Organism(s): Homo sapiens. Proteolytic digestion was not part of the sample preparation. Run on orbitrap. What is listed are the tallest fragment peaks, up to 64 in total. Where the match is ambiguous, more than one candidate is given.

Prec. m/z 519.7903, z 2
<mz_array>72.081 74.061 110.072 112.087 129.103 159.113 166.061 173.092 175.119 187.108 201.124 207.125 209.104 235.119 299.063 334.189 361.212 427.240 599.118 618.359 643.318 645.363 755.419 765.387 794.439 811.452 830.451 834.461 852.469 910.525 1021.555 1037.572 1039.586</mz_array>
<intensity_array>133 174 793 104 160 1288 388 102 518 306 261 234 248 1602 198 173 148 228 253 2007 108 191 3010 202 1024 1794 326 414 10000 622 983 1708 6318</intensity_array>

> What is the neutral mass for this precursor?
Mass (neutral) 1037.566 Da, computed as (m/z − 1.00728) × 2.

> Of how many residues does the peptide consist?
The peptide is 9 residues long.

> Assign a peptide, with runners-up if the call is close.
SVPHVSKER 95%

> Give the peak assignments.
m/z 72.081: Imm-V
m/z 110.072: Imm-H
m/z 112.087: Imm-R-17
m/z 159.113: a2
m/z 175.119: y1
m/z 187.108: b2
m/z 207.125: int(PH-28)
m/z 235.119: int(PH)
m/z 334.189: int(VPH)
m/z 618.359: y5
m/z 755.419: y6
m/z 834.461: y7-18
m/z 852.469: y7

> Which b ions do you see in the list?
b2.

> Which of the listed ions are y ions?
y1, y5, y6 and y7.